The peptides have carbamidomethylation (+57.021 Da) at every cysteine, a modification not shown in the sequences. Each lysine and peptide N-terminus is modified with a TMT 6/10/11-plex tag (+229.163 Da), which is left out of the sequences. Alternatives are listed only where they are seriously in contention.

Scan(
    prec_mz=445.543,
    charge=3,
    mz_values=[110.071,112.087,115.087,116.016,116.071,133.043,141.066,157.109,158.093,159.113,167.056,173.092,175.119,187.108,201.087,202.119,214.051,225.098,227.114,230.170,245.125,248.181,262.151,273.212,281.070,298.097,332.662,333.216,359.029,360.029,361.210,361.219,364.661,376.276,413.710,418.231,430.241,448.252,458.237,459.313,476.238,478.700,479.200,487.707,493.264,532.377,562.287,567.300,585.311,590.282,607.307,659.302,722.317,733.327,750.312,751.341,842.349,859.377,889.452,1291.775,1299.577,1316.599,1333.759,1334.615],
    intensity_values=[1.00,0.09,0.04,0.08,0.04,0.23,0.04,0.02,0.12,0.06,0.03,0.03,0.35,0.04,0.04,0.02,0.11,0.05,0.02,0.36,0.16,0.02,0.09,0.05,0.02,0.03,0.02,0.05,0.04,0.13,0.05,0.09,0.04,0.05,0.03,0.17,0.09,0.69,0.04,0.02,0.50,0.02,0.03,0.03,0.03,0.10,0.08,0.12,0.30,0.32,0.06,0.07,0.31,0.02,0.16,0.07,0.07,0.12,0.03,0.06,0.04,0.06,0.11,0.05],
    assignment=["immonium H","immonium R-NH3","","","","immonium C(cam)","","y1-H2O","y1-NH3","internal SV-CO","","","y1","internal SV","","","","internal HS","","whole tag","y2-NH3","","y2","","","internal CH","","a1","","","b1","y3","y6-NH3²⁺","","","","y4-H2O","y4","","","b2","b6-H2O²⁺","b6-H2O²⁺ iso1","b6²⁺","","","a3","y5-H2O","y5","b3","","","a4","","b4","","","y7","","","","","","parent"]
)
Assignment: MDNCHSVSR, very high
Mods: only the fixed ones
Elemental formula: C49[13C]4H88N17[15N]O18S2
Taxon: Homo sapiens
Order taken from the database: none

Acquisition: The sample was obtained from Homo sapiens. The sample: material: esophageal biopsy; multiplexed: Barrett's esophagus, paired adjacent normal and non-Barrett's control biopsies. Protease for the digest: trypsin. The instrument in this experiment was Q Exactive HF-X. Multiply charged fragments may be listed at their singly charged m/z, since the data were charge-deconvoluted.